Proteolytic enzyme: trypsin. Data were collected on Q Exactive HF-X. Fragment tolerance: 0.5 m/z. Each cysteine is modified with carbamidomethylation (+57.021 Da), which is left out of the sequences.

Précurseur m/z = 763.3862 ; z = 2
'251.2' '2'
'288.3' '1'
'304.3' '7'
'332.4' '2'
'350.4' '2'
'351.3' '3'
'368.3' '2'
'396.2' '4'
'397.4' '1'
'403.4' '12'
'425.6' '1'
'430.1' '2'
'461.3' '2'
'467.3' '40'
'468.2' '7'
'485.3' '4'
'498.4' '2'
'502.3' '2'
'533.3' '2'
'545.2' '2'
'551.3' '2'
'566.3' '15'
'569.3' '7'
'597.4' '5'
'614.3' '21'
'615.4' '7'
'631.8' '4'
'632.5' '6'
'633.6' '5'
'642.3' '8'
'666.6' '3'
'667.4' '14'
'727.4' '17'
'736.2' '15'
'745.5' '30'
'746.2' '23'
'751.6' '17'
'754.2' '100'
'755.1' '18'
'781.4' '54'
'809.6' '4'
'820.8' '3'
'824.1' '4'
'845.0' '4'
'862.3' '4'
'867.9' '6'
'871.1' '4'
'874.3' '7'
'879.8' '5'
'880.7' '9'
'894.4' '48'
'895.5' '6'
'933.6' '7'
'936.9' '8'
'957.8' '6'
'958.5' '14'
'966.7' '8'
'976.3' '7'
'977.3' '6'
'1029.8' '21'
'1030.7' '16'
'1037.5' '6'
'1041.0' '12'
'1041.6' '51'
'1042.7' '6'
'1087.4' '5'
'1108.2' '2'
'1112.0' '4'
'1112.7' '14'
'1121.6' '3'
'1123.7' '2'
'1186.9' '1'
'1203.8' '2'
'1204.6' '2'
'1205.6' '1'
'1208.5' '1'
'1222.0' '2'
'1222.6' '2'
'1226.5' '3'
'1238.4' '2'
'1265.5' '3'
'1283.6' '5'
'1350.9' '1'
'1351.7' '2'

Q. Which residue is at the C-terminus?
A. R = arginine.

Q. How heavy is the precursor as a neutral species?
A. It comes to 1524.758 Da, via (m/z − 1.00728) × 2.

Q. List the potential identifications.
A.
#1 ADLKGFDFSAADLR, probability 0.99

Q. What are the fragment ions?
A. 288.3 (y2) | 403.4 (y3) | 467.3 (b5-H2O) | 485.3 (b5) | 614.3 (b6-H2O or y6-H2O) | 667.4 (b13-H2O²⁺) | 754.2 (parent-H2O²⁺) | 894.4 (y8) | 895.5 (y8 isotope) | 1041.6 (y9) | 1042.7 (y9 isotope) | 1123.7 (b11) | 1226.5 (y11) | 1351.7 (b13)

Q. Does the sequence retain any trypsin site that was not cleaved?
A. Missed cleavage count: 1; located after K4.

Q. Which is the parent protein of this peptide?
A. Low-complexity protein (C7K08_03935, A0A2P7EG46, Synechococcus lacustris), residues 70 to 83.